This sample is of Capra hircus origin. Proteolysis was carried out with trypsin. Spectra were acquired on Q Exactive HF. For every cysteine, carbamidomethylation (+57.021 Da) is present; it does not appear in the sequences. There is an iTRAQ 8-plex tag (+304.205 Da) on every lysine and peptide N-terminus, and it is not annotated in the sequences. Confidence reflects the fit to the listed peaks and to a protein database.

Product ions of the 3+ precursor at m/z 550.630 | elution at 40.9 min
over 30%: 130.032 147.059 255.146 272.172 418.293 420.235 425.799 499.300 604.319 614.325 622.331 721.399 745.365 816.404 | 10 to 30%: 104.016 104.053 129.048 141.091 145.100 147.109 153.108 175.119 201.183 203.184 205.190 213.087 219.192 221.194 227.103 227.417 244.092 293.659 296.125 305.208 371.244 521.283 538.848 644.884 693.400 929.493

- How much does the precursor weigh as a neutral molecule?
  It is 1648.868 Da, since (m/z − 1.00728) × 3 gives that value.

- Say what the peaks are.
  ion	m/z
imm(M)	104.053
y1	175.119
int(DQ)	244.092
y2-NH3	255.146
y2	272.172
y3	371.244
b1	420.235
y4	499.300
b2	521.283
b3-H2O	604.319
y5	614.325
b3	622.331
b4	721.399
y6	745.365
y7	816.404
y8	929.493

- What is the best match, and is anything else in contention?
  #1 N(+0.98)TTVLAMDQVPR | 0.99